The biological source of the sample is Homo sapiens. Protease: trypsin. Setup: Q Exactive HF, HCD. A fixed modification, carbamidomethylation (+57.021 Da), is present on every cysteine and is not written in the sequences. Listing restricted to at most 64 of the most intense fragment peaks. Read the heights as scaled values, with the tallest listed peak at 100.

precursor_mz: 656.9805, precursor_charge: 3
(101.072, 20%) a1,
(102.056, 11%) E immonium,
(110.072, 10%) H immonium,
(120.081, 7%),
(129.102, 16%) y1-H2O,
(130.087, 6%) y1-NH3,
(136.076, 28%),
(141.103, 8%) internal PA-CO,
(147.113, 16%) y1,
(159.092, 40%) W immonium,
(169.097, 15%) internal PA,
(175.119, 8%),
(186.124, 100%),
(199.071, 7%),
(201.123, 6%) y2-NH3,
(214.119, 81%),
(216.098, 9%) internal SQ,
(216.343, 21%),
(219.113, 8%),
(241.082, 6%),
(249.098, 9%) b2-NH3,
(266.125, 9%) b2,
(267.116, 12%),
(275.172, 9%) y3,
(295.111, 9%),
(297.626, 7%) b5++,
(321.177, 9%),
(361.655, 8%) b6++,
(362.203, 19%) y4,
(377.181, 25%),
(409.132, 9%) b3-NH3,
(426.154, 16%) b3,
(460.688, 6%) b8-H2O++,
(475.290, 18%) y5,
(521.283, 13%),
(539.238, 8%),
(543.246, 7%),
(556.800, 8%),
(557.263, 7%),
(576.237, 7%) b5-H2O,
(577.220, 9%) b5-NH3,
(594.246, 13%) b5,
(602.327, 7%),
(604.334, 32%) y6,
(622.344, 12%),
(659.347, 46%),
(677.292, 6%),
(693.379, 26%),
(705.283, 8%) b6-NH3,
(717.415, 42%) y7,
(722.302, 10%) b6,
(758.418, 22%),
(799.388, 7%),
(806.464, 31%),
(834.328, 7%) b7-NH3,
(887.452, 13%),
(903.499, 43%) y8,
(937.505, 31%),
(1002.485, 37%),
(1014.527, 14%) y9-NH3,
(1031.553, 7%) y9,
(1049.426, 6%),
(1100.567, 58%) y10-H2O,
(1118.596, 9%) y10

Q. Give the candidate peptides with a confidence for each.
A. QHCPAQESQWLELSGAK - 0.99
Probable co-eluting peptide: NVYMLATTVSSK [z=2] - 214.119 b2, 321.177 y3, 377.181 b3, 622.344 y6, 693.379 y7, 806.464 y8, 937.505 y9